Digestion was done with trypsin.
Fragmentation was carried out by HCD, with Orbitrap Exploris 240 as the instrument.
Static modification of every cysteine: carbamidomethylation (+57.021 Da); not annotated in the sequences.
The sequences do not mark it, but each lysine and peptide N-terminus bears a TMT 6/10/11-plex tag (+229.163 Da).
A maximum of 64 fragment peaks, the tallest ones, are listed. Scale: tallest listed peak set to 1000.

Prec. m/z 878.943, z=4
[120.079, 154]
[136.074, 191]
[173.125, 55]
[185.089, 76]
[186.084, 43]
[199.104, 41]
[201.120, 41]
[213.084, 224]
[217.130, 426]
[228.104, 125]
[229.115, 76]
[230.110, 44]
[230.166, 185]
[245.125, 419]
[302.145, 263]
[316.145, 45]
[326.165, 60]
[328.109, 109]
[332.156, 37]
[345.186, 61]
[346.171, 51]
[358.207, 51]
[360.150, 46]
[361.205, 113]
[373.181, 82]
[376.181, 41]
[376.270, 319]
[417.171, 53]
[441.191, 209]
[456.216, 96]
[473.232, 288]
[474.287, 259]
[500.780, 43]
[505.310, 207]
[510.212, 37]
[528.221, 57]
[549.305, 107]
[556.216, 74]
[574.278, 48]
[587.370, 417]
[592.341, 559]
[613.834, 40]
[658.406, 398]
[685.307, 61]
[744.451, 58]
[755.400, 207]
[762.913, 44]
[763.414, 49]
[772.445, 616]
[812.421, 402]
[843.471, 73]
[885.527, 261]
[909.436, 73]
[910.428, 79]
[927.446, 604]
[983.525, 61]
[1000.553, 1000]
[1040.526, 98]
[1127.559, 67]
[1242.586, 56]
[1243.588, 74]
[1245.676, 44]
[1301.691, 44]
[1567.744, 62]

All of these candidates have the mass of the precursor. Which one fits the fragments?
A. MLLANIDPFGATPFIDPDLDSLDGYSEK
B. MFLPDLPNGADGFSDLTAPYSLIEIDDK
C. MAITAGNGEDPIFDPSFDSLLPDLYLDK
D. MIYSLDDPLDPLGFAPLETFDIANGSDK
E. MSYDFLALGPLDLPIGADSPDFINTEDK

A: MLLANIDPFGATPFIDPDLDSLDGYSEK. Matching b and y ions: 18 for A, 2 for B, 2 for C, 3 for D and 2 for E.

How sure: 99%
Annotation: 1000.553 (b7), 772.445 (b5), 927.446 (y6), 592.341 (y3), 217.130 (int(PF-CO)), 245.125 (int(PF)), 587.370 (b3), 812.421 (y5), 658.406 (b4), 376.270 (y1), 473.232 (int(IDPF)), 302.145 (int(PFG)), 885.527 (b6), 474.287 (b2), 213.084 (int(DP)), 441.191 (int(IDPD)), 505.310 (y2), 755.400 (y4), 136.074 (Y immonium), 230.166 (intact tag), 120.079 (F immonium), 361.205 (b1), 328.109 (int(DPD)), 1040.526 (y7), 373.181 (int(PFGA)), 910.428 (y6-NH3), 229.115 (int(ID)), 185.089 (int(DP-CO)), 1243.588 (y9 iso1), 909.436 (y6-H2O), 1127.559 (y8), 1567.744 (y12), 685.307 (int(PFIDPD)), 983.525 (b7-NH3), 326.165 (int(IDP)), 744.451 (a5), 528.221 (int(PDLDS)), 1242.586 (y9), 173.125 (int(SL-CO)), 417.171 (int(DPFG)), 358.207 (int(PFI)), 346.171 (int(TPF)), 360.150 (int(DPF)), 316.145 (int(LDS)), 230.110 (int(GAT)), 1301.691 (b10), 186.084 (int(AN)), 201.120 (int(SL)), 376.181 (int(FID)), 199.104 (int(TP))